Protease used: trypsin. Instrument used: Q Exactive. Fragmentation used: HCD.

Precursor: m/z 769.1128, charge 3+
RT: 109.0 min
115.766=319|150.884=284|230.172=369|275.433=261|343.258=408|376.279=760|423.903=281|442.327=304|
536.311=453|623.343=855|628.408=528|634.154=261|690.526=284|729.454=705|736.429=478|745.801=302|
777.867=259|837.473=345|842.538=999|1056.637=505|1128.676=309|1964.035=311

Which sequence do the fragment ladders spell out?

The precursor sits at m/z 769.1128 with charge 3+, so the neutral mass is 2304.317 Da.

y series (read from the C-terminus; start 19.018, water plus a proton):
y1 376.279: +357.261 = K(+229.16)
y2 536.311: +160.032 = C(+57.02)
y3 623.343: +87.032 = S
y4 736.429: +113.086 = L/I
y5 837.473: +101.044 = T
From the end of the y ladder to the whole peptide (MH+): 1467.85 = a gap, not read here

In the b series, reading runs from the N-terminus and begins at a proton (1.007):
b1 343.258: +342.251 = L/I with the terminal +229.16
b2 442.327: +99.069 = V
b3 628.408: +186.081 = W
b4 729.454: +101.046 = T
b5 842.538: +113.084 = L/I
b7 1056.637: +214.099 = a gap consistent with D + V

Given the precursor mass, the b ion at 1056.637 and the y ion at 837.473 break bonds that are 412.22 apart: a gap, not read here

Combined: [+229.1629]-LVWTL[gap 214.099][gap 412.22]TLSC[+57.0215]K[+229.1629]. These steps give only the mass of each gap. L = Leu or Ile.

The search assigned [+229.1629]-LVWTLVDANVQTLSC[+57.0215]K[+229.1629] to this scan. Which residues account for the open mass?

VD accounts for the 214.099 gap (calc. 214.095).
ANVQ accounts for the 412.22 gap (calc. 412.207).
Total: 2304.292 Da calculated, 2304.317 Da from the precursor.

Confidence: firm
Peak annotations:
- 842.538: b5
- 623.343: y3
- 376.279: y1
- 729.454: b4
- 628.408: b3
- 1056.637: b7
- 736.429: y4
- 536.311: y2
- 343.258: b1
- 230.172: intact tag
- 837.473: y5
- 442.327: b2